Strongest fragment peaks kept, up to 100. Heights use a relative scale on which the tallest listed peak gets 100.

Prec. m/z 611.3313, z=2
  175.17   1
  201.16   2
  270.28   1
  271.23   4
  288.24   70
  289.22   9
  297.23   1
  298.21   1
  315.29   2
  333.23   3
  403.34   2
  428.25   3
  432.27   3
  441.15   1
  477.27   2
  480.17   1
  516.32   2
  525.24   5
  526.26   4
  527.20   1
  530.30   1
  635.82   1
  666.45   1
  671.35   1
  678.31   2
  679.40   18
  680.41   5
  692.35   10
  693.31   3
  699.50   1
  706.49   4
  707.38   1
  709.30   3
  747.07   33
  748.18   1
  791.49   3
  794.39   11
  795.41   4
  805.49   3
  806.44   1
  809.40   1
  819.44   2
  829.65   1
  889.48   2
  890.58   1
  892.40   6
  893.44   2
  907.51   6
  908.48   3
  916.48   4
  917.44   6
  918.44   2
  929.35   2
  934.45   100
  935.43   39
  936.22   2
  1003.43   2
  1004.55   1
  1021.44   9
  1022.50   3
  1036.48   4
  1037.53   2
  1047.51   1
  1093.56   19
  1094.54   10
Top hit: KGELDYLDLR (low) or KGELDYIDLR (low)
Ion assignments (best match): 271.23 (y2-NH3) | 288.24 (y2) | 428.25 (b4) | 525.24 (b5-H2O) | 678.31 (a6) | 679.40 (y5) | 680.41 (y5 iso1) | 706.49 (b6) | 707.38 (b6 iso1) | 791.49 (a7) | 794.39 (y6) | 795.41 (y6 iso1) | 889.48 (y7-H2O) | 890.58 (y7-H2O iso1) | 907.51 (y7) | 908.48 (y7 iso1) | 916.48 (b8-H2O) | 917.44 (b8-NH3) | 918.44 (b8-NH3 iso1) | 934.45 (b8) | 935.43 (b8 iso1) | 1036.48 (y8) | 1037.53 (y8 iso1) | 1093.56 (y9) | 1094.54 (y9 iso1)

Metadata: Experimental condition: organism: Bdellovibrio bacteriovorus; material: cells; extract: sucrose gradient top fraction (soluble cytosolic proteins); method: LTQ Orbitrap Velos, CID, 120 min stepped gradient. Proteins were proteolysed with trypsin. Spectra were acquired by CID fragmentation. MS2 resolution: low (0.5 m/z tolerance).